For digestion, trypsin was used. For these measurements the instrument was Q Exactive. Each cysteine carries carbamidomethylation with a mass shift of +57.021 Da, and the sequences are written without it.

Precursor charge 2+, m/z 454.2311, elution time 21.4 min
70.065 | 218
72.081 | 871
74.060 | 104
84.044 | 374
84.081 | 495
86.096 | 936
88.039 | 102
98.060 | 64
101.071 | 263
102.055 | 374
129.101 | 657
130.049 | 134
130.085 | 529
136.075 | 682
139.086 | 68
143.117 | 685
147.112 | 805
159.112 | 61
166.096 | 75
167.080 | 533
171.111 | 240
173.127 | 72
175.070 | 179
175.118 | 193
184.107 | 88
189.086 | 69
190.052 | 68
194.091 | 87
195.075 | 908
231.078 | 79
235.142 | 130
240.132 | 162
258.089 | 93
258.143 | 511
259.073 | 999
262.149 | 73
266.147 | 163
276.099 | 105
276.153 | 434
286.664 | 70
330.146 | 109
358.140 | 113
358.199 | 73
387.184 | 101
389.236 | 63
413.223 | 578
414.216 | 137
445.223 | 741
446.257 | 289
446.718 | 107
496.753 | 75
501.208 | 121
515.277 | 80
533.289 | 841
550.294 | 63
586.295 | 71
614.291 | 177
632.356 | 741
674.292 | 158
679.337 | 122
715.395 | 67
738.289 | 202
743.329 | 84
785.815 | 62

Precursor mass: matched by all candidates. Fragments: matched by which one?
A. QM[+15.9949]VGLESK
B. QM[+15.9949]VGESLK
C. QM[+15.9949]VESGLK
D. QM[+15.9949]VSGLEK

Best fit: D

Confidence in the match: 0.99
Fragment assignments: 72.08 imm. V; 84.04 imm. E-18; 84.08 imm. K-17; 86.10 imm. L/I; 101.07 a1; 102.06 imm. E; 129.10 y1-18; 130.09 y1-17; 143.12 int(GL-28); 147.11 y1; 171.11 int(GL); 258.09 b2-18; 258.14 y2-18; 259.07 b2-17; 276.10 b2; 276.15 y2; 358.14 b3-17; 387.18 int(SGLE); 389.24 y3; 445.22 precursor-18^2+; 446.26 y4; 501.21 b5-18; 515.28 y5-18; 533.29 y5; 614.29 b6-18; 632.36 y6; 715.40 y7-64; 743.33 b7-18